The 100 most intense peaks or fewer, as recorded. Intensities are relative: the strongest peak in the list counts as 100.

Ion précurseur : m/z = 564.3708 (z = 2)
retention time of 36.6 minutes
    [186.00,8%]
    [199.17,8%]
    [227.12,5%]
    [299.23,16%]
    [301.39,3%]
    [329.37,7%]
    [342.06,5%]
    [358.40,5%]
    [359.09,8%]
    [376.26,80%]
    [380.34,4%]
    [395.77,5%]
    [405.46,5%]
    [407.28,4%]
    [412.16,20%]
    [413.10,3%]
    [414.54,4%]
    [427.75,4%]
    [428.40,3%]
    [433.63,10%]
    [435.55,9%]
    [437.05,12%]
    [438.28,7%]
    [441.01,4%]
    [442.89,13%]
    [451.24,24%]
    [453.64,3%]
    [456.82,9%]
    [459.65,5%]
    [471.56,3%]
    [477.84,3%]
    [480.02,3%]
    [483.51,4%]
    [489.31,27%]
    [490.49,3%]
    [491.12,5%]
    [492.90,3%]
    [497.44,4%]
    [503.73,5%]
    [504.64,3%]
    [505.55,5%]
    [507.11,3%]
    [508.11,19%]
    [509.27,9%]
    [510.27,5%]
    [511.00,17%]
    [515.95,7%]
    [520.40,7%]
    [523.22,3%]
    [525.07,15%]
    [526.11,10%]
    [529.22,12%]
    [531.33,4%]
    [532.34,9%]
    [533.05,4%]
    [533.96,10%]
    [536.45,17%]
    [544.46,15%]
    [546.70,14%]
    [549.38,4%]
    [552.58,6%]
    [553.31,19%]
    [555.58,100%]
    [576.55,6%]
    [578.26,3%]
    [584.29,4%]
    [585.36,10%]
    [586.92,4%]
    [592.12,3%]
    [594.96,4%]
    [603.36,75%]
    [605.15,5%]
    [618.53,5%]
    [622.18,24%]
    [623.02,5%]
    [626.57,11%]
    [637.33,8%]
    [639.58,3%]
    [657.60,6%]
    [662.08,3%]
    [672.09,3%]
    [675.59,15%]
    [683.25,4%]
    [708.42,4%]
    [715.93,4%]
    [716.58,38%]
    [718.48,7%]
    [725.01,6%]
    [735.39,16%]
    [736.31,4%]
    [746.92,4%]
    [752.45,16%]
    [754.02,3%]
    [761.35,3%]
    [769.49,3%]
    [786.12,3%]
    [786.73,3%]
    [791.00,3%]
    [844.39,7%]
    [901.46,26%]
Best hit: LIGQLNLK[TMT6plex]
Posterior probability: 0.99
Next best: none in contention
Molecular formula: C49[13C]4H95N12[15N]O13 | Theoretical neutral mass: 1126.7277 Da | Precursor neutral mass: 1126.727 Da
Identified fragments: 376.26: y1 +K[TMT6plex], 489.31: y2 +L, 603.36: y3 +N, 716.58: y4 +L, 901.46: y6 +GQ, 451.24: y6 2+, 227.12: b2 +LI, 412.16: b4 +GQ, 752.45: b7 +LNL, 585.36: y3-H2O, 735.39: b7-NH3, 199.17: a2, 555.58: parent-H2O 2+, 413.10: b4 isotope, 490.49: y2 isotope, 736.31: b7-NH3 isotope

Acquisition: The study's record names Homo sapiens and Mus musculus. Sorted reticulocytes lysed in urea, reduced/alkylated, chloroform-methanol precipitated, Trypsin/LysC digested, TMT labeled, pooled, basic pH reversed-phase fractionated (12 fractions), nanoLC on Accucore C18, Orbitrap Lumos/Ascend with FAIMS in SPS-MS3 mode. Conditions of this sample: material: sorted blood reticulocytes; method: TMT multiplexed, SPS-MS3 with FAIMS; fraction: BPRP fraction 01. The protease used was trypsin. Note that fragmentation was by CID. Expect fragment mass errors of up to 0.5 m/z.